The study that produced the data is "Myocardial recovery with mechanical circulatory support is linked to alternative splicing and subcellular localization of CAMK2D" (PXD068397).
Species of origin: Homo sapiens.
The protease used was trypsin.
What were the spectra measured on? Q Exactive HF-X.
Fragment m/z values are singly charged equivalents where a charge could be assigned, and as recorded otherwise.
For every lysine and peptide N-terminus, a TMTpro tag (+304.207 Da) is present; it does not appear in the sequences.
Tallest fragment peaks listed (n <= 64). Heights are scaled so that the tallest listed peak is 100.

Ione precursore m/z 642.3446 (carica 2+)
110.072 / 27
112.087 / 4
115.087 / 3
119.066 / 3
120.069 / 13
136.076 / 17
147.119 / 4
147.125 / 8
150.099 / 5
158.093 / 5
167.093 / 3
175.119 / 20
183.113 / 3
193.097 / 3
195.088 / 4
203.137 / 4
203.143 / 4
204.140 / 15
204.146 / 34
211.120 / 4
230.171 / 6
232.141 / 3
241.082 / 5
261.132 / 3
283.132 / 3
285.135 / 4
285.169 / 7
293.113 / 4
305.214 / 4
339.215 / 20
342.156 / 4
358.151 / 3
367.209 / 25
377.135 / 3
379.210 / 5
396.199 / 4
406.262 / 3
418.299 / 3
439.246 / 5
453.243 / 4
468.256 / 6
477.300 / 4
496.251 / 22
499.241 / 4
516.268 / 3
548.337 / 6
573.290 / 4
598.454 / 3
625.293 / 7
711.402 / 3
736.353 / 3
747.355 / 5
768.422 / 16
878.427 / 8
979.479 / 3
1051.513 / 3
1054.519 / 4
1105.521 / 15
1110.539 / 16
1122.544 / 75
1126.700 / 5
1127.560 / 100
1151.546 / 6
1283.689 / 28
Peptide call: TAAYGHFGR
Estimated confidence: 99%
Modified residues: only the fixed ones
Explained intensity: 27%
Bonds covered: 8 of 8
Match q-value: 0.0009
Source protein: S-adenosylmethionine synthase isoform type-2 (MAT2A, P31153)
Position in protein: 374-382
Species: Homo sapiens
Measured neutral mass: 1282.675 Da
Residues whose order the peaks leave open: none
Annotation:
y1 175.119
y2 232.141
y3 379.210
y4 516.268
y5 573.290
y6 736.353
y8 878.427
b1 406.262
b2 477.300
b3 548.337
b4 711.402
b5 768.422
b6++ 453.243
y1-NH3 158.093
y4-NH3 499.241
prec 1283.689
int GHF 342.156
int YGH 358.151
immonium H 110.072
immonium R-NH3 112.087
immonium Y 136.076
tag ion 305.214